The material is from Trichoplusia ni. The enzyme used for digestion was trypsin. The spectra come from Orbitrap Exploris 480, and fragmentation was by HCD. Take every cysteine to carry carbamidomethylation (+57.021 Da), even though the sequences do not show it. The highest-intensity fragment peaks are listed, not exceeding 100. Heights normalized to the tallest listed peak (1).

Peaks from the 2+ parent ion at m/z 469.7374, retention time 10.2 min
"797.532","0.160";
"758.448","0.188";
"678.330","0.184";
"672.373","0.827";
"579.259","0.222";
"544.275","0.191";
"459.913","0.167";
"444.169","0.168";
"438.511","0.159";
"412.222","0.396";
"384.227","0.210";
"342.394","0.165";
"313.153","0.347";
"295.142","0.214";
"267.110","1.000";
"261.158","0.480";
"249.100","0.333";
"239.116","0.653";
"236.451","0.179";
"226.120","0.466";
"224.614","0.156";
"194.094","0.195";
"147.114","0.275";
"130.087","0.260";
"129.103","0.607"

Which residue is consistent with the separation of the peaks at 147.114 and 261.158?
Gap: 114.044 | Match: asparagine (N) | Residue mass: 114.043

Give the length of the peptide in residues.
8 amino acid residues.

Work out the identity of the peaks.
- 147.114: y1 +K
- 261.158: y2 +N
- 672.373: y6
- 267.110: b2 +HE
- 579.259: b5 +PTN
- 678.330: b6 +V
- 129.103: y1-18
- 130.087: y1-17
- 249.100: b2-18
- 239.116: a2
- 295.142: int. PTN-18
- 313.153: int. PTN
- 412.222: int. PTNV

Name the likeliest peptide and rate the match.
HEPTNVNK
Match confidence: probable